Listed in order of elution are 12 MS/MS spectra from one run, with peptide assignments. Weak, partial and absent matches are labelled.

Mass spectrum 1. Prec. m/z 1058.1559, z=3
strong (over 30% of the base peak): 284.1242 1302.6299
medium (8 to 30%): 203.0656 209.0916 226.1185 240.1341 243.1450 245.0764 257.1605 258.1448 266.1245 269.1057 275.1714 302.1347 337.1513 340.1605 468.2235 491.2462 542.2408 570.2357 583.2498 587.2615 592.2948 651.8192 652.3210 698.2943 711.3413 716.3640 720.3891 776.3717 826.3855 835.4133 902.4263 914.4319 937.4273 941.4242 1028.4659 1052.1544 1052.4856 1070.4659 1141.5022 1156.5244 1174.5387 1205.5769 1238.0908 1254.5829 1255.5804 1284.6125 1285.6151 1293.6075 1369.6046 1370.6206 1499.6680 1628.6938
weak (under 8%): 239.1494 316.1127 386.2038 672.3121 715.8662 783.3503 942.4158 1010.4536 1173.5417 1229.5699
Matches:
  DSVMHQKDEALDEENKPGGQQDKTSEQK picked at isotope +1 | likely, 70%
  DSVMHQKDEALDEEN[Deamidated]KPGGQQDKTSEQK | long shot, 20%
Fragment matches (top candidate):
b2 203.0656
internal NK 243.1450
internal DE 245.0764
y2-H2O 257.1605
y2-NH3 258.1448
internal HQ 266.1245
internal MH 269.1057
y2 275.1714
b3-H2O 284.1242
b3 302.1347
internal DEA 316.1127
internal PGGQ 340.1605
y3-H2O 386.2038
internal PGGQQ 468.2235
y4 491.2462
a5 542.2408
b5 570.2357
internal PGGQQD 583.2498
y5 592.2948
y12 2+ 651.8192
y12 2+ M+1 652.3210
b6 698.2943
y13 2+ 715.8662
y13 2+ M+1 716.3640
y6 720.3891
b7 826.3855
y7 835.4133
b8 941.4242
p-NH3 3+ 1052.1544
p-NH3 3+ M+1 1052.4856
b9 1070.4659
b10 1141.5022
y21 2+ 1173.5417
y11 1205.5769
b11 1254.5829
b11 M+1 1255.5804
y12-H2O 1284.6125
y12-NH3 1285.6151
y12 1302.6299
b12 1369.6046

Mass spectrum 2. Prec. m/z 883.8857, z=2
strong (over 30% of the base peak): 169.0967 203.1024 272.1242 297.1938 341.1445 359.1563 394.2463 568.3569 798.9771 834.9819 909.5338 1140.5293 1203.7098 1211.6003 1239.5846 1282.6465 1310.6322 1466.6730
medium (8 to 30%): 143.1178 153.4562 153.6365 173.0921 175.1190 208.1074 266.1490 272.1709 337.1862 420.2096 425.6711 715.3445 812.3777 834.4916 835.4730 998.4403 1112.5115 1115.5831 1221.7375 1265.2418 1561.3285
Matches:
  GEATAERPGEAAVASS[Phospho]PS | very likely, 90%
Fragment matches:
y2 203.1024
y3-H3PO4 272.1242
b4-H2O 341.1445
b4 359.1563
b7 715.3445
b8 812.3777
b10 998.4403
b12 1140.5293
a13 1211.6003
b13 1239.5846
b14 1310.6322
b16-H3PO4 1466.6730

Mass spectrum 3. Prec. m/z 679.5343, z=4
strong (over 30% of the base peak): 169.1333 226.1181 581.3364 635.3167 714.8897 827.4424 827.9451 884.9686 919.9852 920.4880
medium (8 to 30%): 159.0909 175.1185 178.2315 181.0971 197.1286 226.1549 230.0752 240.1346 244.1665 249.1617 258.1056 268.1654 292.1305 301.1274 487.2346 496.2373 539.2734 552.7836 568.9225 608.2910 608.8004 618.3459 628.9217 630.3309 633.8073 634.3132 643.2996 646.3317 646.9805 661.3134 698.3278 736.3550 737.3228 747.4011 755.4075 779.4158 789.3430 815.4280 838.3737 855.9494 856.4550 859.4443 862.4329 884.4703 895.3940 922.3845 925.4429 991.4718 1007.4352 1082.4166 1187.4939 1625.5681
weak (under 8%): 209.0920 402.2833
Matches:
  NDGVKESS[Phospho]ES[Phospho]TNTTIEDEDTKVR picked at isotope +1 | long shot, 10%
  NDGVKES[Phospho]SES[Phospho]TNTTIEDEDTKVR picked at isotope +1 | long shot, 10%
  NDGVKES[Phospho]S[Phospho]ESTNTTIEDEDTKVR picked at isotope +1 | long shot, 10%
  NDGVKESS[Phospho]EST[Phospho]NTTIEDEDTKVR picked at isotope +1 | long shot, 10%
Fragment matches (top candidate):
y1 175.1185
b2 230.0752
y3 402.2833
y8-H2O 2+ 487.2346
y8 2+ 496.2373
y9 2+ 552.7836
y5 618.3459
b6 643.2996
y6 747.4011
y7 862.4329
y8 991.4718

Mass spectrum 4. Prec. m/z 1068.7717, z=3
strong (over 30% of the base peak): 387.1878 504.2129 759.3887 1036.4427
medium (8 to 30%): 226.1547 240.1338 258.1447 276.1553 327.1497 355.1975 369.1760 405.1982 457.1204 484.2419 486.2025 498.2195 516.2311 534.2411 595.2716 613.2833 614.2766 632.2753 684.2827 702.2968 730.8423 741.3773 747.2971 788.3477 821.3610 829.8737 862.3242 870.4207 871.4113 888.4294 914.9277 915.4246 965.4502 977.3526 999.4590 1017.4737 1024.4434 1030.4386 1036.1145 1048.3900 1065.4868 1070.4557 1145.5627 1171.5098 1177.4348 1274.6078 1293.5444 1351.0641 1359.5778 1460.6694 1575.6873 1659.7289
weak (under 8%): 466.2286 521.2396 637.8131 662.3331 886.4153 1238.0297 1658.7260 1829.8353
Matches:
  LGEESKEPLSDEDEEDN[Deamidated]DDVEPIS[Phospho]EFR picked at isotope +1 | long shot, 30%
  LGEESKEPLSDEDEEDNDDVEPIS[Phospho]EFR picked at isotope +2 | long shot, 10%
Fragment matches (top candidate):
b7 2+ 387.1878
b5-H2O 498.2195
b5 516.2311
b8 870.4207
y9 1171.5098
b23 2+ 1293.5444

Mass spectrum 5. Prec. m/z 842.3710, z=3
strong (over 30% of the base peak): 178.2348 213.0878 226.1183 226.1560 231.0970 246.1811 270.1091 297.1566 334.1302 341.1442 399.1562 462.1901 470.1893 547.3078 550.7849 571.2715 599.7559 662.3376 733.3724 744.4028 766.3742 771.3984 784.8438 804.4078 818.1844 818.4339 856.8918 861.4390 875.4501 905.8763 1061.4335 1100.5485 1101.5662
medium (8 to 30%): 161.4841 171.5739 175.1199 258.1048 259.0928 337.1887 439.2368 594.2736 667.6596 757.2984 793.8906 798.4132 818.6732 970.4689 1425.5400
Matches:
  AGTEEEGT[Phospho]PKESEPQAAADATEVK | likely, 80%
  AGT[Phospho]EEEGTPKESEPQAAADATEVK | long shot, 5%
  AGTEEEGTPKES[Phospho]EPQAAADATEVK | long shot, 5%
Fragment matches (top candidate):
y2 246.1811
internal PQA 297.1566
b4-H2O 341.1442
b5-H2O 470.1893
y5 547.3078
y11 2+ 550.7849
internal PKESE 571.2715
y6 662.3376
y7 733.3724
b8-H3PO4 757.2984
y8 804.4078
y9 875.4501
y19-H3PO4 2+ 970.4689
y11 1100.5485
b13 1425.5400

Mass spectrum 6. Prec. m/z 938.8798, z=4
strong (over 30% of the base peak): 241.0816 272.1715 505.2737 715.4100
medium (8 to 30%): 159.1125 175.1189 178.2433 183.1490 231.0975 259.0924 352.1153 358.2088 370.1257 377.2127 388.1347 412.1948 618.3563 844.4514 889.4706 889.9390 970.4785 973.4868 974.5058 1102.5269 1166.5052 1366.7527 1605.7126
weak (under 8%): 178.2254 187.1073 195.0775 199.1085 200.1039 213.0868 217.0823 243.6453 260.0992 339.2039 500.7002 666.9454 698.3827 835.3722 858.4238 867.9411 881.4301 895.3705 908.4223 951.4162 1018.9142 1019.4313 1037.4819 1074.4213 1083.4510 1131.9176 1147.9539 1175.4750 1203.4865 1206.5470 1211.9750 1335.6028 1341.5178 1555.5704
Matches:
  SVSETSEDKKDEES[Phospho]DEEEEEEEEEEPLGATTR picked at isotope +1 | likely, 80%
Fragment matches:
a2 159.1125
y1 175.1189
b2 187.1073
internal ET-H2O 213.0868
internal SE 217.0823
internal ET 231.0975
internal EE-H2O 241.0816
internal EE 259.0924
internal PLGA 339.2039
y7 2+ 358.2088
internal EEE-H2O 370.1257
y3 377.2127
internal EEE 388.1347
y5 505.2737
y6 618.3563
y7-NH3 698.3827
y7 715.4100
y8 844.4514
y9 973.4868
y10 1102.5269
b19 2+ 1131.9176
b11 1206.5470
b21-H3PO4 2+ 1211.9750

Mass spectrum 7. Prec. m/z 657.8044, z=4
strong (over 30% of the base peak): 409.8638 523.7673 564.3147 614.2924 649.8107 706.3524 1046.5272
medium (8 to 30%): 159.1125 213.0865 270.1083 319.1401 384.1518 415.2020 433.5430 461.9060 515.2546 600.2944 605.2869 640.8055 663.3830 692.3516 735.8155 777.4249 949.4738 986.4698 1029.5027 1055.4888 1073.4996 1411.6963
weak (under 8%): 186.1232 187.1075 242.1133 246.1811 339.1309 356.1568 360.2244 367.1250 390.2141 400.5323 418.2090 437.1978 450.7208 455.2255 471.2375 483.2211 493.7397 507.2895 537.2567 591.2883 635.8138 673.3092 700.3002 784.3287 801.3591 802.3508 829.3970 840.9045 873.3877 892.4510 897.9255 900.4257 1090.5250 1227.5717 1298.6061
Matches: no confident match

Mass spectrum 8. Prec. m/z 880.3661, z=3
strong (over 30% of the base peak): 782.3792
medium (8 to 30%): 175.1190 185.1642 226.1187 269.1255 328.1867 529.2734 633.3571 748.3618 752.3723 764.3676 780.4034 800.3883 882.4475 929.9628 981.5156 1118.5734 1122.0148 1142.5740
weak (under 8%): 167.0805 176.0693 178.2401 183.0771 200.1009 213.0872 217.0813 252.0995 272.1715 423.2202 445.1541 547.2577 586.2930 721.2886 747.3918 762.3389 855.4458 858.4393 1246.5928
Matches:
  AQS[Phospho]YPDNHQEFTDYDNPIFEK picked at isotope +1 | long shot, 25%
  AQSYPDNHQEFT[Phospho]DYDNPIFEK picked at isotope +1 | long shot, 25%
  AQSYPDNHQEFTDY[Phospho]DNPIFEK picked at isotope +1 | long shot, 20%
  AQSY[Phospho]PDNHQEFTDYDNPIFEK picked at isotope +1 | long shot, 15%
Fragment matches (top candidate):
b2-NH3 183.0771
b2 200.1009
b3-H3PO4 269.1255
y3 423.2202
y5 633.3571
y6 747.3918

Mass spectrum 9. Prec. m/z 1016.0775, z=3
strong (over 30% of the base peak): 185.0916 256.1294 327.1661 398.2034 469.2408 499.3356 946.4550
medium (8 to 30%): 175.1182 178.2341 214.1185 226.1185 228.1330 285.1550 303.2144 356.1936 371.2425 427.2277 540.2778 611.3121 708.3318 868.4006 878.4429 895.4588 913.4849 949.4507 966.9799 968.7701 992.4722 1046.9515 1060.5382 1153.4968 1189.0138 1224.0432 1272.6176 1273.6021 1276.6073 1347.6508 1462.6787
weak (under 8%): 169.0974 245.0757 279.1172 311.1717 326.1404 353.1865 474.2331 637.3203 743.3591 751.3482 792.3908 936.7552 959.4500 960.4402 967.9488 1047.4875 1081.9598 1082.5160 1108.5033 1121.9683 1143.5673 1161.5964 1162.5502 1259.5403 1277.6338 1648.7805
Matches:
  AAAAAAAAAAGDSDSWDADT[Phospho]FS[Phospho]M[Oxidation]EDPVRK picked at isotope +2 | long shot, 35%
  AAAAAAAAAAGDS[Phospho]DSWDADTFS[Phospho]M[Oxidation]EDPVRK picked at isotope +2 | long shot, 15%
  AAAAAAAAAAGDSDS[Phospho]WDADTFS[Phospho]M[Oxidation]EDPVRK picked at isotope +2 | long shot, 15%
  AAAAAAAAAAGDS[Phospho]DS[Phospho]WDADTFSM[Oxidation]EDPVRK picked at isotope +2 | long shot, 10%
Fragment matches (top candidate):
b3 214.1185
b4 285.1550
y2 303.2144
b5 356.1936
b6 427.2277
y4 499.3356

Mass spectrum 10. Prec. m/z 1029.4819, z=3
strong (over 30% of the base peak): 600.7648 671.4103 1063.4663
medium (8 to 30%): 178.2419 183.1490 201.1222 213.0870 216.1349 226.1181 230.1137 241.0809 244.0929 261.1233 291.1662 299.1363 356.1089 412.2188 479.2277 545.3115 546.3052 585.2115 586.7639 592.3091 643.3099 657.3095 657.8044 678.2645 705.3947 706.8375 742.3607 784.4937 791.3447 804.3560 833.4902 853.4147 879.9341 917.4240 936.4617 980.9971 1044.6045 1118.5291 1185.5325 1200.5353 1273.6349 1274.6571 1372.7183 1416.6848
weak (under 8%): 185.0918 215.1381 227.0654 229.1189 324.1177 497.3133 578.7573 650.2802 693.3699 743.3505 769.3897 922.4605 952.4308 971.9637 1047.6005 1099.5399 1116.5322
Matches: unassigned

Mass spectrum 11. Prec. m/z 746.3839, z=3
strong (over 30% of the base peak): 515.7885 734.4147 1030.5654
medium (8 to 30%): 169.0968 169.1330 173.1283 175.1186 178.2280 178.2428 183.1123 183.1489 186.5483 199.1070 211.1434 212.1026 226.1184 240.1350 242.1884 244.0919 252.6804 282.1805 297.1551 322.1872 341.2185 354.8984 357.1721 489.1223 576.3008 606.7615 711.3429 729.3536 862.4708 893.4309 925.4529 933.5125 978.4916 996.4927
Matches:
  GLGS[Phospho]TQGQTIALPAQGLIEFR | toss-up, 55%
  GLGSTQGQT[Phospho]IALPAQGLIEFR | long shot, 25%
  GLGST[Phospho]QGQTIALPAQGLIEFR | long shot, 15%
Fragment matches (top candidate):
internal PA 169.0968
y1 175.1186
internal LP-CO 183.1489
internal LP 211.1434
y3 2+ 226.1184
internal ALP 282.1805
b4-H3PO4 297.1551
y2 322.1872
y9 2+ 515.7885
b8-H3PO4 711.3429
y6 734.4147
y7 862.4708
y8 933.5125
y9 1030.5654

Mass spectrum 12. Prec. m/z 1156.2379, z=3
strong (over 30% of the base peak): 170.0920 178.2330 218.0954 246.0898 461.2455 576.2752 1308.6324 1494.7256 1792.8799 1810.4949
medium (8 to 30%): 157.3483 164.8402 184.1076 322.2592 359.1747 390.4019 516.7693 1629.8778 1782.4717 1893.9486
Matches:
  NMITGTSQADC[Carbamidomethyl]AVLIVAAGVGEFEAGISKN[Deamidated]GQTR | toss-up, 60%
Fragment matches:
a2 218.0954
b2 246.0898
b3 359.1747
y4 461.2455
y10 2+ 516.7693
y5 576.2752
y12 1308.6324
y14 1494.7256
y18 1792.8799

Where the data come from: Taxonomy: Mus musculus. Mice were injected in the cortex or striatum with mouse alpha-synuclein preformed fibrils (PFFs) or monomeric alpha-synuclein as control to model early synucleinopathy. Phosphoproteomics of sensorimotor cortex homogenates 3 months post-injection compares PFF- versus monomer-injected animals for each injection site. Cortex homogenized in ammonium bicarbonate with inhibitors, acetone precipitated, reduced/alkylated (iodoethanol), barocycler trypsin digestion, C18 desalting, PolyMAC phosphopeptide enrichment; nanoLC C18 160-min gradient, Orbitrap Fusion Lumos DDA HCD. Sample details: strain: C57; material: sensorimotor cortex homogenate; treatment: alpha-synuclein preformed fibrils; time: 3 months post-injection; extract: phosphopeptide enrichment (PolyMAC). The peptides result from digestion with trypsin. Recorded with HCD fragmentation (instrument: Orbitrap Fusion Lumos).